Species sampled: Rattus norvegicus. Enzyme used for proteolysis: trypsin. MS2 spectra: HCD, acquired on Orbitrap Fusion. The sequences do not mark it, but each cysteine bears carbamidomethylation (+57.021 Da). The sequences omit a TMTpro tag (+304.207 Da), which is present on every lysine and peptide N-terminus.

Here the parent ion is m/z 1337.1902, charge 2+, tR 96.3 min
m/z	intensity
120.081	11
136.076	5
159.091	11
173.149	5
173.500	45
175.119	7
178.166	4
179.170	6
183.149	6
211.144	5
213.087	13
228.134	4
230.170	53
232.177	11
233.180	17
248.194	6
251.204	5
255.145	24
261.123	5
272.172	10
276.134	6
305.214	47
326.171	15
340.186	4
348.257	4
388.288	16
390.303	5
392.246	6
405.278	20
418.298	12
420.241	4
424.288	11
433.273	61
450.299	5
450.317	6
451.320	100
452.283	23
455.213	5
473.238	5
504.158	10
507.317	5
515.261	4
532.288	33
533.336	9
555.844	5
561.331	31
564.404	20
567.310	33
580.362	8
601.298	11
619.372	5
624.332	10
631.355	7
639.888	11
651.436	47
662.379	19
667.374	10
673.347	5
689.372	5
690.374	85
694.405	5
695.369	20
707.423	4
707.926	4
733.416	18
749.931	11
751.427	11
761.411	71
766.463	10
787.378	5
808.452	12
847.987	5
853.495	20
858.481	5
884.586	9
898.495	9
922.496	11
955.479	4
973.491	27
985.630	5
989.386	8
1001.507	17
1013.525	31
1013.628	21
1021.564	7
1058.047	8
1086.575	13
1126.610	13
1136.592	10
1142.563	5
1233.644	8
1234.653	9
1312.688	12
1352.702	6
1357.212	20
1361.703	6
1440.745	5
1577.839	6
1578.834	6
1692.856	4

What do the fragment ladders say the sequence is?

The precursor's neutral mass is 2672.366 Da, given m/z 1337.1902 and charge 2+.

Here is the y series, read from the C-terminus and starting from water plus a proton (19.018):
y1 451.320: +432.302 = K(+304.21)
y2 564.404: +113.084 = L/I
y3 651.436: +87.032 = S
y4 766.463: +115.027 = D
y5 853.495: +87.032 = S
y6 1013.525: +160.030 = C(+57.02)
y7 1126.610: +113.085 = L/I
y8 1312.688: +186.078 = W
y9 1440.745: +128.057 = Q
Interval from the last y ion to the full peptide (MH+): 1232.63 = a gap that this step does not resolve

b series, N-terminal residue first, counted from a proton (1.007):
b1 433.273: +432.266 = Q with the terminal +304.21
b2 561.331: +128.058 = Q
b3 690.374: +129.043 = E
b4 761.411: +71.037 = A
b6 973.491: +212.080 = maybe D + P; order not shown
b7 1086.575: +113.084 = L/I
b8 1233.644: +147.069 = F
b9 1361.703: +128.059 = Q

Sequence with mass gaps: QQEA<212.080>LFQWLCSDSLK. Mass does not tell L from I, so L stands for either.

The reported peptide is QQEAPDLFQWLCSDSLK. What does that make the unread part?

The gap of 212.080 is PD, calculated 212.080.
The peptide's calculated mass is 2672.377 Da.

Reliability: 99%
Fragment ions:
  451.320 y1
  564.404 y2
  651.436 y3
  766.463 y4
  853.495 y5
  1013.525 y6
  1126.610 y7
  1312.688 y8
  1440.745 y9
  433.273 b1
  561.331 b2
  690.374 b3
  761.411 b4
  973.491 b6
  1086.575 b7
  1233.644 b8
  1361.703 b9
  673.347 b3-NH3
  955.479 b6-H2O
  405.278 a1
  533.336 a2
  662.379 a3
  733.416 a4
  213.087 internal PD
  276.134 internal FQ
  326.171 internal PDL
  473.238 internal PDLF
  601.298 internal PDLFQ
  787.378 internal PDLFQW
  120.081 imm(F)
  159.091 imm(W)
  305.214 tag ion
  1234.653 b8 iso1